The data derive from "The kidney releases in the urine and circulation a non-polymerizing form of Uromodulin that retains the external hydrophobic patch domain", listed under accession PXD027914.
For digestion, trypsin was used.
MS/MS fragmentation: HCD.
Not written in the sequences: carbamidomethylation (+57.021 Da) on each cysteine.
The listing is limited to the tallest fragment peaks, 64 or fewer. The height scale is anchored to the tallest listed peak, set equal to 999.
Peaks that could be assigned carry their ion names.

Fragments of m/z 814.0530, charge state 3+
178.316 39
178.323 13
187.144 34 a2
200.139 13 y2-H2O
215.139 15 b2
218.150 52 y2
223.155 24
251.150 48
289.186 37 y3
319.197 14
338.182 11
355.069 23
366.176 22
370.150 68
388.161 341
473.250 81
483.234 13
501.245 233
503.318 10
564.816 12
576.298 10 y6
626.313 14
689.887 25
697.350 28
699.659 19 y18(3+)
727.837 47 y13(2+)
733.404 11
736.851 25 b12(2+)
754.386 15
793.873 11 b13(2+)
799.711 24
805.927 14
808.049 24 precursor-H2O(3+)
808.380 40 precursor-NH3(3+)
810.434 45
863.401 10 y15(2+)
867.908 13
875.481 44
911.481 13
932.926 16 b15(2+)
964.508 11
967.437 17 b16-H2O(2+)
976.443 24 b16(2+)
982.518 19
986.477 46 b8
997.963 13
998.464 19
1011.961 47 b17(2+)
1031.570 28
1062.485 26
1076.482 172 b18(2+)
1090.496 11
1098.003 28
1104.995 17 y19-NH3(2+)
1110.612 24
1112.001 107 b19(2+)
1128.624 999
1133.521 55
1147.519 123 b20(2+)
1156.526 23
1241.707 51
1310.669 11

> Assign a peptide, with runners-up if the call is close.
* TLEEIERDTNRDNFMSAEAAK 0.99
Likely also present: YSHIPGVGSVEAITAK (2+, m/z 814.94): y3 319.20, b3 388.16, b4 501.25, y5 503.32, b7 754.39, y9 875.48, y11 1031.57, y12 1128.62, y13 1241.71, b13 1310.67